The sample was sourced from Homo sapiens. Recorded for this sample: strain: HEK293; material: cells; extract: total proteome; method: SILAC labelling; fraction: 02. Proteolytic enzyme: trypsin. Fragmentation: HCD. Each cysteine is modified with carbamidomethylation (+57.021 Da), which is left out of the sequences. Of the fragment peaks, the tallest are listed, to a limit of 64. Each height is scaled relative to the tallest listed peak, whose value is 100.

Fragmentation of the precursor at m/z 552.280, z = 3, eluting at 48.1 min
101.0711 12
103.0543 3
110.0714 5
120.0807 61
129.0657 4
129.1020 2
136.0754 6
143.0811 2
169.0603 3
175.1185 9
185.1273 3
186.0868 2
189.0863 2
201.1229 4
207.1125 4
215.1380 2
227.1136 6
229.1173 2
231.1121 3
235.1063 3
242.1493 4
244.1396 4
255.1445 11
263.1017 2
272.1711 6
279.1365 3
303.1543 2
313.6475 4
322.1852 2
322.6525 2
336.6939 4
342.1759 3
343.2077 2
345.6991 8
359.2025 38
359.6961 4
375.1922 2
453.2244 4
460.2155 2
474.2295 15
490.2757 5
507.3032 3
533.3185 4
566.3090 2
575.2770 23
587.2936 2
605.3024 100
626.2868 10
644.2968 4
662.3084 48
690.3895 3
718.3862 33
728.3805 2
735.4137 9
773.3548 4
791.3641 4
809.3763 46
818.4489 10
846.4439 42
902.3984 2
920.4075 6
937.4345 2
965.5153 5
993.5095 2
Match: SRVFDLQFSTDSPR
Probability: 90%
PTMs: none | Monoisotopic mass: 1653.8111 Da | Intensity explained: 85% | Bond coverage: 12 of 13 | Source protein: Condensin complex subunit 2 (NCAPH, Q15003) | Residues: 70-83 | Residues whose order the peaks leave open: S1-R2
Fragment annotation: y(1) 175.1185, y(2) 272.1711, y(3) 359.2025, y(4) 474.2295, y(5) 575.2770, y(6) 662.3084, y(7) 809.3763, y(8) 937.4345, b(2) 244.1396, b(3) 343.2077, b(4) 490.2757, b(5) 605.3024, b(5) 2+ 303.1543, b(6) 718.3862, b(6) 2+ 359.6961, b(7) 846.4439, b(8) 993.5095, y(2)-NH3 255.1445, y(3)-NH3 342.1759, y(5)-H2O 2+ 279.1365, y(6)-H2O 644.2968, y(6)-H2O 2+ 322.6525, y(7)-H2O 791.3641, y(8)-NH3 920.4075, y(8)-H2O 2+ 460.2155, b(2)-NH3 227.1136, b(5)-H2O 587.2936, a(6) 690.3895, a(7) 818.4489, a(8) 965.5153, int ST 189.0863, int DL-CO 201.1229, int FS-CO 207.1125, int DL 229.1173, int FS 235.1063, int LQ 242.1493, int FD 263.1017, Q immonium 101.0711, F immonium 120.0807